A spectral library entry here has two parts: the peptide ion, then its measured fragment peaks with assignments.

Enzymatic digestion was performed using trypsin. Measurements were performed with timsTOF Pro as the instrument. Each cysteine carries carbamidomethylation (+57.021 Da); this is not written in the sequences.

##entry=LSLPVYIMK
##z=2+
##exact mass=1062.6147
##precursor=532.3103
M/Z	abundance	annotation
278.1477	5.82	y2
279.1516	19.74
305.7529	12.50
344.7214	15.20
360.1879	54.69	internal PVY
361.1971	9.23
404.7232	8.52
410.7174	4.69
433.1140	18.47
437.6740	11.08
442.4089	3.84
466.1725	11.79
474.2561	19.89
477.1508	3.98
509.7821	15.77
524.7762	12.36
547.8000	15.48
554.3008	37.92	y4
555.3226	14.06
612.2986	13.21
615.2309	1.42
629.3651	17.90
653.3603	14.92	y5
664.2800	14.34
693.3289	11.22
728.1901	13.07
733.4208	9.66
750.4141	100.00	y6
752.4207	9.23
755.3026	14.06
865.5092	3.27
873.3074	9.09
926.3972	10.08
932.5150	4.54	y8-H2O
950.5222	11.79	y8
954.4163	7.81
//
P(correct): 0.99

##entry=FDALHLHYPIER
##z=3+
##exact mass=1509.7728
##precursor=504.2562
M/Z	abundance	annotation
226.1130	11.23
251.1451	8.91
263.1010	9.28	b2
288.2055	8.40
307.1072	10.22
308.0584	9.13
322.1776	8.48
323.1935	8.55
342.0847	8.48
344.5378	10.29
350.1985	9.28
360.2004	9.71
370.1989	16.24
375.1599	12.32
406.4387	8.26
408.0321	9.06
413.1585	9.35
420.0512	12.76
421.6547	9.20
432.5133	9.78
435.2646	8.55	internal ALHL
437.2069	14.49	internal DALH
438.2248	8.70
441.5638	10.36
445.6223	9.20
451.2669	8.04
459.1866	7.97
470.2419	19.35
482.6441	8.62
483.1348	9.49
492.0640	8.98
497.2630	21.37	y4-NH3
502.2932	8.70
512.2125	8.84
514.2910	84.33	y4
523.2682	8.55
524.2831	9.20
532.7874	9.20	y8 2+
533.2809	10.80
544.3283	21.52
548.2456	12.32
550.2924	33.33
556.2756	24.13
580.3018	8.19
582.2040	10.07
584.2723	25.44	b5
590.3280	9.56
624.8375	27.25	y10 2+
644.1278	10.00
660.3369	10.65	y5-NH3
669.3584	13.99	a6
677.3520	70.36	y5
678.3361	10.07
683.3562	31.96
688.3489	19.86
697.3546	16.81	b6
797.3793	9.35	y6-NH3
805.3638	8.98
806.4227	13.62
814.4117	100.00	y6
816.4473	9.28
927.4884	25.07
927.5100	16.24	y7
961.3309	14.86
//
P(correct): 0.99

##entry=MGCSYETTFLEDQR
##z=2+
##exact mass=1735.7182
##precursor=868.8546
M/Z	abundance	annotation
304.1818	20.06
306.1771	14.71
324.1491	15.60
325.1436	16.93
327.1082	21.83
343.1611	27.64
345.1392	18.58
349.0919	28.08	b3
357.1714	25.99
402.2240	15.60
410.2359	14.56
414.1481	22.88
418.2057	24.80	y3
426.1969	23.17
428.2345	22.74
444.2595	16.34
456.2334	29.41
515.2423	17.68
541.1783	15.15
543.2733	14.71
547.2472	28.08	y4
564.2300	16.93
599.1901	32.83	b5
612.1407	15.89
633.2328	15.45
654.3026	15.30
660.3200	29.27	y5
660.3348	17.23
681.3932	21.83
681.4056	21.09
694.3205	15.60
713.2574	25.11
723.8018	15.01
728.2306	20.06	b6
750.3339	20.95
751.3476	28.96
786.8433	21.54
798.4299	15.01
804.8478	20.06
807.3867	57.34	y6
812.3639	17.23
817.3741	27.48
821.3719	50.07
825.3778	15.01
840.7368	26.59
847.4011	19.01
847.8005	15.30
852.3909	14.71
859.3958	18.13
859.8500	40.99	precursor-H2O 2+
861.4359	17.83
870.9003	25.85
871.2769	18.42
871.3287	16.05
871.9174	23.32
895.3078	17.97
908.4363	28.53	y7
921.4379	15.15
942.2877	19.01
994.5244	14.71
1009.4834	100.00	y8
1138.5253	21.69	y9
1301.5525	16.49
1549.6652	16.05
//
P(correct): 0.99